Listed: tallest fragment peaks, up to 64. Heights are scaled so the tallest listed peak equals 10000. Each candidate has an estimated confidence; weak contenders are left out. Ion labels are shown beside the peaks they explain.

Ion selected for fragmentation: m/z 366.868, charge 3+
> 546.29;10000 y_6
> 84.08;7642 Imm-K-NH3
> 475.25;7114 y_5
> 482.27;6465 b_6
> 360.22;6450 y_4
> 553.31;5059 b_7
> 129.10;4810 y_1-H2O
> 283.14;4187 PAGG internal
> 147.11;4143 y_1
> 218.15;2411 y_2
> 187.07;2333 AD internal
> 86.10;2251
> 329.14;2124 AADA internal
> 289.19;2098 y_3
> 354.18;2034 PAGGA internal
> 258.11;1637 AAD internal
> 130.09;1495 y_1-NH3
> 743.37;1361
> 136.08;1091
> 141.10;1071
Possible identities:
1. KAPAGGAADAAAK (prob. 99%)
Formula: C46H79N15O16 | Monoisotopic mass: 1097.5829 Da | Backbone bonds with an ion: 7 of 12 | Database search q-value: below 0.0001 | Species: Saccharomyces cerevisiae | Observed mass: 1097.582 Da | Order not fixed by the main ion series: K1-G6

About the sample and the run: Derived from Saccharomyces cerevisiae. The sample: material: whole cell lysate, affinity pulldown eluate; medium: YPD; time: mid-exponential phase. The digestion used trypsin. Spectra from Q Exactive.